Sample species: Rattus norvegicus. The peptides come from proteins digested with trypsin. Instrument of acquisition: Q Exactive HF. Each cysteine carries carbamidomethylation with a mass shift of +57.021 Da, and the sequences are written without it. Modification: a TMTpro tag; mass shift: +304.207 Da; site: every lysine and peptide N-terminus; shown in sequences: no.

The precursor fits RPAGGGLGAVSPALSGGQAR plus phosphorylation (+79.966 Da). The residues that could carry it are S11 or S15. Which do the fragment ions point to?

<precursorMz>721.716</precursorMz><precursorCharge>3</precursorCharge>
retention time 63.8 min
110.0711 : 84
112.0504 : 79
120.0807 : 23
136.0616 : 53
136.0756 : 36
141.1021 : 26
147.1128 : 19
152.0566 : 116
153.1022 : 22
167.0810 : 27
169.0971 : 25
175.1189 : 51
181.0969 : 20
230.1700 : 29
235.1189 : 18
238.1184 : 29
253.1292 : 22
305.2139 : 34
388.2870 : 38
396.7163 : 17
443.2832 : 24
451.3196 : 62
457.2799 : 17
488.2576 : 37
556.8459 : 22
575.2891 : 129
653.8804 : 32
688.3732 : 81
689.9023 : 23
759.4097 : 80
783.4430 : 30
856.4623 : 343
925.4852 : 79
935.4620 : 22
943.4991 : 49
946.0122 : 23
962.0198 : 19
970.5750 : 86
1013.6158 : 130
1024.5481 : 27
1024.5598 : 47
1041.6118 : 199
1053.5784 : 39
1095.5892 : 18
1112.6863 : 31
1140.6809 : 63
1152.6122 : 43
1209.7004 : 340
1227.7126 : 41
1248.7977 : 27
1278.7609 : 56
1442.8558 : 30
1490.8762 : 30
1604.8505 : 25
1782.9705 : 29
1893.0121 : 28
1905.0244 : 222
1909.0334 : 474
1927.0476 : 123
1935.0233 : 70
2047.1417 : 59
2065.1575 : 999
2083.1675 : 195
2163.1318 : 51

A fit to y6 at 575.2891, y7 at 688.3732 and y9 at 856.4623 is obtained with S11 and not with S15. It sits on S11: RPAGGGLGAVS[Phospho]PALSGGQAR.

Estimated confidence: very strong
Fragment annotation:
m/z 175.1189: y1
m/z 488.2576: y5
m/z 575.2891: y6
m/z 688.3732: y7
m/z 759.4097: y8
m/z 856.4623: y9
m/z 457.2799: b7^2+
m/z 970.5750: b8
m/z 1041.6118: b9
m/z 1140.6809: b10
m/z 925.4852: y10-H3PO4
m/z 1024.5481: y11-H3PO4
m/z 1095.5892: y12-H3PO4
m/z 1152.6122: y13-H3PO4
m/z 1604.8505: y19-H3PO4
m/z 783.4430: b6-NH3
m/z 1209.7004: b11-H3PO4
m/z 653.8804: b12-H3PO4^2+
m/z 1490.8762: b14-H3PO4
m/z 1013.6158: a9
m/z 1112.6863: a10
m/z 2163.1318: precursor
m/z 305.2139: tag ion